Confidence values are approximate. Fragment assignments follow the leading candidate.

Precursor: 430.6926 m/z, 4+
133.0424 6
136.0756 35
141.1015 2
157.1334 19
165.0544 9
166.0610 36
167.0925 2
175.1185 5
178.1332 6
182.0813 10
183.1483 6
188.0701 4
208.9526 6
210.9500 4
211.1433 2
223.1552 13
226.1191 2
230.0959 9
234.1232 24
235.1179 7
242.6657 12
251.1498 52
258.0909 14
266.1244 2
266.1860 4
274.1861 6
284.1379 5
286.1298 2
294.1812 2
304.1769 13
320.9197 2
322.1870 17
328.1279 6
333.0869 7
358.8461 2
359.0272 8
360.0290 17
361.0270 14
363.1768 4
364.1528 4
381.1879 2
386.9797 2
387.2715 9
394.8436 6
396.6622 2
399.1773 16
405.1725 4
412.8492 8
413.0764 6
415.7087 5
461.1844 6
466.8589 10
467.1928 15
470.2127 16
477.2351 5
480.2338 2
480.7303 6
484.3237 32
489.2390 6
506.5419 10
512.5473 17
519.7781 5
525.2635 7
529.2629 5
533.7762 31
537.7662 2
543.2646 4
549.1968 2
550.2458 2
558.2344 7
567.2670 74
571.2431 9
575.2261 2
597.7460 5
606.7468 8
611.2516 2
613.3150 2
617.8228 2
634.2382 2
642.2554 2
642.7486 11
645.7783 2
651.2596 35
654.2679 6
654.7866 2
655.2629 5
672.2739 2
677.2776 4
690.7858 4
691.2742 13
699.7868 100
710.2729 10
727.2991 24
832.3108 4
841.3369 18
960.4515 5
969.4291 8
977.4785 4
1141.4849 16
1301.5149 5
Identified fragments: 133.0424 -> immonium C(cam), 157.1334 -> a2, 223.1552 -> int(IH-28), 230.0959 -> int(PC(+57.02)-28), 235.1179 -> int(HP), 251.1498 -> int(IH), 258.0909 -> int(PC(+57.02)), 266.1244 -> int(AH(+57.02)), 284.1379 -> y4^2+, 304.1769 -> b3-18, 322.1870 -> b3, 333.0869 -> int(C(+57.02)GD), 363.1768 -> int(PAH(+57.02)), 364.1528 -> y5^2+, 399.1773 -> y2, 461.1844 -> int(C(+57.02)GDK), 466.8589 -> y11^3+, 467.1928 -> y11^3+ isotope, 470.2127 -> y3, 512.5473 -> y12^3+, 550.2458 -> y13^3+, 558.2344 -> int(PC(+57.02)GDK), 567.2670 -> y4, 571.2431 -> y9^2+, 642.2554 -> y10-18^2+, 642.7486 -> y10-17^2+, 651.2596 -> y10^2+, 672.2739 -> int(PC(+57.02)GDKN), 690.7858 -> y11-18^2+, 691.2742 -> y11-17^2+, 699.7868 -> y11^2+, 727.2991 -> y5, 841.3369 -> y6, 969.4291 -> y7, 1141.4849 -> y9, 1301.5149 -> y10
Potential peptides:
1) AIHPC(+57.02)GDKNC(+57.02)PAH(+57.02)W: 75%
2) another sequence or form: 25%
Precursor neutral mass: 1718.741 Da

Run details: The sample under study is from Mus musculus. Sample details: strain: HEK293T (expression host); material: purified recombinant ADAMTSL2-Myc-6xHis protein. Digested with chymotrypsin. Mass spectrometer Q Exactive, fragmentation HCD.